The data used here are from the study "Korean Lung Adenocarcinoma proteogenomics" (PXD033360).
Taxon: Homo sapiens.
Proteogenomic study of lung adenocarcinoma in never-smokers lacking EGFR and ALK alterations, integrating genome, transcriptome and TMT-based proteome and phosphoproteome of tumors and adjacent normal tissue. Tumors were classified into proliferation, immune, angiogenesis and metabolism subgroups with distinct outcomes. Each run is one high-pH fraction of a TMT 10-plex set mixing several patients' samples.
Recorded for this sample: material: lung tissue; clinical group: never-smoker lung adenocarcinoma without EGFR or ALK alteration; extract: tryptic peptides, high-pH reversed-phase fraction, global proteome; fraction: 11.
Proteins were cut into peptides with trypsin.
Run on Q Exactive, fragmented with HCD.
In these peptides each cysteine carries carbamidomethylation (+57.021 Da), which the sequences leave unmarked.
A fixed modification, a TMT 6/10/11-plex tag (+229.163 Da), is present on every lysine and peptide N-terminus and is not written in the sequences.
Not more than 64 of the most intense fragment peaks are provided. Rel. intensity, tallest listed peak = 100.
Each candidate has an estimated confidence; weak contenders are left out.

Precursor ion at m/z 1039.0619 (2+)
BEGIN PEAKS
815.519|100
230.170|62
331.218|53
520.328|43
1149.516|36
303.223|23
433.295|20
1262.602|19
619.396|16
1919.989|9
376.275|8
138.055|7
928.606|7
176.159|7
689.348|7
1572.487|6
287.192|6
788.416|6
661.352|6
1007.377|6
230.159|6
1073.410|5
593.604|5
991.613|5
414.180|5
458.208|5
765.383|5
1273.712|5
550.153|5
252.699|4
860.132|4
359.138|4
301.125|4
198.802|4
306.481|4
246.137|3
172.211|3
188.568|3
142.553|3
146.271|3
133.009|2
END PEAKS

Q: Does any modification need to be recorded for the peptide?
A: Negative.

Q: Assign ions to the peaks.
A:
* 230.170 = intact tag
* 303.223 = a1
* 331.218 = b1
* 359.138 = internal PCT
* 376.275 = y1
* 433.295 = y2
* 458.208 = internal PCTV
* 520.328 = y3
* 619.396 = y4
* 661.352 = a4
* 689.348 = b4
* 788.416 = b5
* 815.519 = y6
* 928.606 = y7
* 1149.516 = b8
* 1262.602 = b9

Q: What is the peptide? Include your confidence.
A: TPCTVSCNIPVVSGK
Estimated confidence: very high, 99%

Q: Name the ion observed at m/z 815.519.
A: Peak at m/z 815.519, assigned y6: the last 6 residues (PVVSGK), charge 1+.

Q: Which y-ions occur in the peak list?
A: y1, y2, y3, y4, y6 and y7.

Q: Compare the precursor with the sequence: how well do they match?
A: The expected m/z is 1039.0629, making the error -1.0 ppm.